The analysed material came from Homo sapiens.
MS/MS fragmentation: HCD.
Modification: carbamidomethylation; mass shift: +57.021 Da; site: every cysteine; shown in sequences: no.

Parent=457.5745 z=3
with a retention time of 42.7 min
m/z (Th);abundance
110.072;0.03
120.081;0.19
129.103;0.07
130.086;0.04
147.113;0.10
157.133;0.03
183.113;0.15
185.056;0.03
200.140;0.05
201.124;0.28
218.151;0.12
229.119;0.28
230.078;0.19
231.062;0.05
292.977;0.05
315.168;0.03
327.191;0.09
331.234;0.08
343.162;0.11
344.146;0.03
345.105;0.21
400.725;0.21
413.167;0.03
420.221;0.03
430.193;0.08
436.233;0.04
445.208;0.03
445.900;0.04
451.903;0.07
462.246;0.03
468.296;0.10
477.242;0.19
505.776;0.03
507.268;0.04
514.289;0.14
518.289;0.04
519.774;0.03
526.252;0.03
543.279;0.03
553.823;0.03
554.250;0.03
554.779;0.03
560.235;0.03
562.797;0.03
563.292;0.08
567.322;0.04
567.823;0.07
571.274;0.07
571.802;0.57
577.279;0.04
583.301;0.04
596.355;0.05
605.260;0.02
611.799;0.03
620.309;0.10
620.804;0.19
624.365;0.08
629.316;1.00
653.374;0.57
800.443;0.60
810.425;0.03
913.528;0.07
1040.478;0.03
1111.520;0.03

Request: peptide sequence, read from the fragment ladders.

Since the precursor at m/z 457.5745 has charge 3+, its neutral mass is 1369.702 Da.

With water plus a proton (19.018) as the starting point, the y ladder from the C-terminus reads:
y1 147.113: +128.095 = K
y2 218.151: +71.038 = A
y3 331.234: +113.083 = L/I
y4 468.296: +137.062 = H
y5 596.355: +128.059 = Q
y6 653.374: +57.019 = G
y7 800.443: +147.069 = F
y8 913.528: +113.085 = L/I
End of the y ladder to MH+: 457.18 = a gap (residues unknown)

b-ion ladder, read starting at the N-terminus, from a single proton (1.007):
b2 229.119: +228.112 = possibly D + L/I, or E + V, or M + P
b3 344.146: +115.027 = D
b5 571.274: +227.128 = possibly A + R, or L/I + N, or Q + V
b? 1040.478: +469.204 = a gap (residues unknown)
(MH+ - H2O) less the final b ion: 312.22 = possibly R + R

Across the two ladders, b 344.146 to the complement of y 913.528: 114.04 = N

That gives [gap 228.112]DNLFGQHLAK; these steps do not settle the rest. I and L are not distinguished.

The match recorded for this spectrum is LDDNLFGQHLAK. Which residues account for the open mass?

228.112 = LD (calculated 228.111)
The peptide's calculated mass is 1369.699 Da.

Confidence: almost certain
Assigned peaks: 147.113 (y1); 218.151 (y2); 331.234 (y3); 468.296 (y4); 596.355 (y5); 653.374 (y6); 327.191 (y6^2); 800.443 (y7); 400.725 (y7^2); 913.528 (y8); 514.289 (y9^2); 571.802 (y10^2); 629.316 (y11^2); 229.119 (b2); 344.146 (b3); 571.274 (b5); 1040.478 (b9); 129.103 (y1-H2O); 130.086 (y1-NH3); 200.140 (y2-H2O); 505.776 (y9-NH3^2); 562.797 (y10-H2O^2); 563.292 (y10-NH3^2); 620.309 (y11-H2O^2); 620.804 (y11-NH3^2); 554.250 (b5-NH3); 201.124 (a2); 543.279 (a5); 451.903 (precursor-NH3^3); 230.078 (internal-DN); 231.062 (internal-DD); 343.162 (internal-DNL); 345.105 (internal-DDN); 436.233 (internal-GQHL); 110.072 (H immonium); 120.081 (F immonium)